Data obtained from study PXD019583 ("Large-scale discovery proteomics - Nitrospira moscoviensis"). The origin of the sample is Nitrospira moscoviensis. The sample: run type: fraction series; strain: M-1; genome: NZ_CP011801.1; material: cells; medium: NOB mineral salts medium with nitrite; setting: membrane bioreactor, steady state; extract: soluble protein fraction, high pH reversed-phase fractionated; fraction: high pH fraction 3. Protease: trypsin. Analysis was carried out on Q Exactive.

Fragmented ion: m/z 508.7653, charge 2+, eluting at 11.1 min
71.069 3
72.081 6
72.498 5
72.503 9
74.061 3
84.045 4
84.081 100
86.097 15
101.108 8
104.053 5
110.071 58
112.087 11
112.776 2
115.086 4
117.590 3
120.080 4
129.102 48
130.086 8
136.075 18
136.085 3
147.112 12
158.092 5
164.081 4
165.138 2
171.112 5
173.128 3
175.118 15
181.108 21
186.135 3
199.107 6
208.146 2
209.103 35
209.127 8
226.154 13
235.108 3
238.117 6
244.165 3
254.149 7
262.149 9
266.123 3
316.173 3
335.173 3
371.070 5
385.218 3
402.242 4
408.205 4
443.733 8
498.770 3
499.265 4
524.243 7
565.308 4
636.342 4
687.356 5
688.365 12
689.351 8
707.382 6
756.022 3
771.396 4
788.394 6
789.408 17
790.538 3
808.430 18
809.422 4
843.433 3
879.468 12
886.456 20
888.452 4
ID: HATAAYIGGR
Conf.: 99%
PTMs: none
Formula: C44H69N15O13
Precursor mass error: -3.8 ppm
Share of listed intensity explained: 35%
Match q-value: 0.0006
Protein match: Putative Uncharacterized endonuclease (NITMOv2_0775, A0A0K2G8B1)
Protein positions: 70-79
Protein's organism: Nitrospira moscoviensis
Interpreted peaks:
- 74.061: imm(T)
- 86.097: imm(L/I)
- 110.071: imm(H)
- 112.087: imm(R-NH3)
- 136.075: imm(Y)
- 158.092: y1-NH3
- 175.118: y1
- 181.108: a2
- 209.103: b2
- 385.218: y4-NH3
- 402.242: y4
- 565.308: y5
- 636.342: y6
- 707.382: y7
- 808.430: y8
- 879.468: y9